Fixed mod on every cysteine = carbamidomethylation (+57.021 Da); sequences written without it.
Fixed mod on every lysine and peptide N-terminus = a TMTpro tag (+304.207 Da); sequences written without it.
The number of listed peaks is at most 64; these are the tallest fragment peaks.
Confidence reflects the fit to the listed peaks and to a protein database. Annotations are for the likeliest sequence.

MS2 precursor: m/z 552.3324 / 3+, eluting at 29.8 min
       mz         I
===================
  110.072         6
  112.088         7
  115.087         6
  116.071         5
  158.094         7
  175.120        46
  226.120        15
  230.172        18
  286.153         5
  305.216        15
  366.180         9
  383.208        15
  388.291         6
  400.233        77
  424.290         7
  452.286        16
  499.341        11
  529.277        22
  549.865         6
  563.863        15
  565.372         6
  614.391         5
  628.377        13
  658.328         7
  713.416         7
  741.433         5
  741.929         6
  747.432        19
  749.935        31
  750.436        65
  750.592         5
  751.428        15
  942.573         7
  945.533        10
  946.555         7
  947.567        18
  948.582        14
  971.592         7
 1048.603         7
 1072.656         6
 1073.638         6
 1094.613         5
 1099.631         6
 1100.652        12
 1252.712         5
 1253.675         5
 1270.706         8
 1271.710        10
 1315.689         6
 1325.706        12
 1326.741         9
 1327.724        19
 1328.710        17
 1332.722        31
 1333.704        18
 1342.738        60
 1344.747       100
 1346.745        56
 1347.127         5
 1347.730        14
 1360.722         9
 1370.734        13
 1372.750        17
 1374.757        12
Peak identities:
ion	m/z
R-NH3 immonium	112.088
y1-NH3+	158.094
y1+	175.120
y2-NH3+	286.153
intact tag	305.216
y3-NH3+	383.208
y3+	400.233
a1+	424.290
b1+	452.286
b3++	499.341
y4+	529.277
b4++	563.863
b2+	565.372
Best hit: FLKEEPQR - confident
PTMs: only the fixed ones; Molecular formula: C63[13C]14H125N15[15N]4O20; Precursor mass error: +3.3 ppm; Bonds covered: 6 of 7; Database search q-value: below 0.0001; Protein match: SRC kinase signaling inhibitor 1 (Srcin1, Q9QWI6); Taxon: Mus musculus; Order not shown by the fragments: P6-Q7

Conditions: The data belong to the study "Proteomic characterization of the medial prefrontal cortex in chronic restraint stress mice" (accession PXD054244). This sample is of Mus musculus origin. Experimental condition: material: medial prefrontal cortex. The peptides come from proteins digested with trypsin. Instrument | Orbitrap Fusion Lumos.